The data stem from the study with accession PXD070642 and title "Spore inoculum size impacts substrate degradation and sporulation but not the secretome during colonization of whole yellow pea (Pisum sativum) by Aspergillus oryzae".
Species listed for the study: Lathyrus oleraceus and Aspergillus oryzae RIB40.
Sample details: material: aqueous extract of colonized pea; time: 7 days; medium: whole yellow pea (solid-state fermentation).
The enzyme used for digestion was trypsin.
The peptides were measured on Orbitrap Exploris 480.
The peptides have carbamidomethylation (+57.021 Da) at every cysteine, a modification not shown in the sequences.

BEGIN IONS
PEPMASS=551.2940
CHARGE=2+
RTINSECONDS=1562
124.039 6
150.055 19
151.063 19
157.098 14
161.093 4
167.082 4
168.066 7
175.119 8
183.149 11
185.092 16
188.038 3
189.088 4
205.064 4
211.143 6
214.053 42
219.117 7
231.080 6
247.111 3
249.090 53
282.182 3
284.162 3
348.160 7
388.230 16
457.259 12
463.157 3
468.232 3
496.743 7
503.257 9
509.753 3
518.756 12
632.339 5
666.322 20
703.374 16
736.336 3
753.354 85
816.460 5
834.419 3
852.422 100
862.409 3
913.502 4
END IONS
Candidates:
1) STPLATVNNGK [more likely than not]
Observed mass: 1100.573 Da
Labelled peaks: a2 = 161.093; b2 = 189.088; y9(2+) = 457.259; y6 = 632.339; y7 = 703.374; y8 = 816.460; y9 = 913.502